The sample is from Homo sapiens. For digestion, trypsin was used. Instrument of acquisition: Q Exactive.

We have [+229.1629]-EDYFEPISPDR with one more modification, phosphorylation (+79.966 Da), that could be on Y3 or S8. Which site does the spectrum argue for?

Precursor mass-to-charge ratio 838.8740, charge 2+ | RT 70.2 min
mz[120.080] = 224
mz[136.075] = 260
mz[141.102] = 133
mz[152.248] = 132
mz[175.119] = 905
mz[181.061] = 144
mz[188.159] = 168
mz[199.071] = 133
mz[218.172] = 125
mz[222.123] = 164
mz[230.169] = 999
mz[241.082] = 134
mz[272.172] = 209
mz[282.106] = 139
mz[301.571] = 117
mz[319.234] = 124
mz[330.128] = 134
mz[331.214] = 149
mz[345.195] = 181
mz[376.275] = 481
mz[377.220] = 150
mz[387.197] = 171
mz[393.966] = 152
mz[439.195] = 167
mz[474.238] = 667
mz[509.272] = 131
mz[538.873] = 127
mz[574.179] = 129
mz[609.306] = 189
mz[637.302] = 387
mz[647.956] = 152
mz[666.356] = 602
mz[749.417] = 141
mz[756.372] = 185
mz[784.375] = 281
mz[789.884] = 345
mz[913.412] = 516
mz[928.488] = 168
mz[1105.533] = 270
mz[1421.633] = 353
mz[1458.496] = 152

A modification at S8 accounts for b3 at 637.302, b4 at 784.375 and b5 at 913.412, whereas one at Y3 does not. Site: S8. Peptide: [+229.1629]-EDYFEPIS[+79.9663]PDR.

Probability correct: 98%
Peaks accounted for: 120.08 is F immonium | 136.08 is Y immonium | 175.12 is y1 | 230.17 is whole tag | 331.21 is a1 | 387.20 is y3 | 474.24 is b2 | 609.31 is a3 | 637.30 is b3 | 666.36 is y6-H3PO4 | 756.37 is a4 | 784.38 is b4 | 789.88 is parent-H3PO4++ | 913.41 is b5 | 1105.53 is b7-H2O